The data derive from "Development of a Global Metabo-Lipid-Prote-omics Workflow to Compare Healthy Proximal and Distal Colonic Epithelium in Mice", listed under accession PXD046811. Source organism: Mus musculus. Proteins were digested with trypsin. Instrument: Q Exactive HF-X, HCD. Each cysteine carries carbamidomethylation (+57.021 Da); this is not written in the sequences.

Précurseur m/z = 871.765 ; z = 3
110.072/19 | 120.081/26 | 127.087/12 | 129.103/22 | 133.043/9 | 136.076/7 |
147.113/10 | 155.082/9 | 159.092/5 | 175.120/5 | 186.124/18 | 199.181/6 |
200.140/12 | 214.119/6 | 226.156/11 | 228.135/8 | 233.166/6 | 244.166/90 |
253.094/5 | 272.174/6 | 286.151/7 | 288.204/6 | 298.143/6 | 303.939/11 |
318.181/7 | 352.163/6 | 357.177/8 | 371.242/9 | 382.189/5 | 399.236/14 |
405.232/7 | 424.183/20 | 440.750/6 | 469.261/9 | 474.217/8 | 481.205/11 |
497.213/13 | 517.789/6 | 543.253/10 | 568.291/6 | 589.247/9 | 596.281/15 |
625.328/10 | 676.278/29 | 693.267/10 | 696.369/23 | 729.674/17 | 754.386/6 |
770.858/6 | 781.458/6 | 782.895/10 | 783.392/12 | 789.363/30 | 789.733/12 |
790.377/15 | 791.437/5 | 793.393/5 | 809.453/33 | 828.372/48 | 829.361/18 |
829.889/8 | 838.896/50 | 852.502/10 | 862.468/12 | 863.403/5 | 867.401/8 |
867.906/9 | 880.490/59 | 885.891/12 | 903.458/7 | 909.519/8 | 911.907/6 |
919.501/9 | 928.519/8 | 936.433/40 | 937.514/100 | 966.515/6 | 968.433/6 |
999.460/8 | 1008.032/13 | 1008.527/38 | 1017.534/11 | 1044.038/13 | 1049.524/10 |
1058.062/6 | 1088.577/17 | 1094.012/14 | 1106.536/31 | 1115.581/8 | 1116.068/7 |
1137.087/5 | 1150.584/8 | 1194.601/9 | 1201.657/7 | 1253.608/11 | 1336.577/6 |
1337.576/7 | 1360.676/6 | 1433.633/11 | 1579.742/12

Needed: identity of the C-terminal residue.
Lysine, i.e. K.

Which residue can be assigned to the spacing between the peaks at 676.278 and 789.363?
Spacing 113.085 -> leucine or isoleucine (L/I), residue mass 113.084.

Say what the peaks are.
* 120.08 = imm(F)
* 127.09 = int. GP-CO
* 129.10 = y1-H2O
* 147.11 = y1
* 155.08 = int. GP
* 226.16 = y2-H2O
* 244.17 = y2
* 286.15 = b2
* 298.14 = int. PEA
* 318.18 = int. FGL
* 371.24 = a3
* 399.24 = b3
* 405.23 = b7++
* 424.18 = int. PPND
* 440.75 = b8++
* 469.26 = b9++
* 474.22 = y4
* 517.79 = b10++
* 589.25 = y5
* 625.33 = b5
* 676.28 = y6
* 696.37 = b6
* 754.39 = b14++
* 781.46 = a7
* 782.90 = b15++
* 783.39 = b15++ M+1
* 789.36 = y7
* 790.38 = y14++
* 791.44 = b7-H2O
* 809.45 = b7
* 829.89 = y15-H2O++
* 838.90 = y15++
* 862.47 = b8-H2O
* 867.40 = y16++
* 867.91 = y16++ M+1
* 880.49 = b8
* 909.52 = a9
* 919.50 = b9-H2O
* 936.43 = y8
* 937.51 = b9
* 1017.53 = b10-NH3
* 1049.52 = y9
* 1106.54 = y10
* 1253.61 = y11
* 1360.68 = b13
* 1579.74 = y14

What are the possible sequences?
  ERIPEALAGPPNDFGLFLSDDDPK (0.99)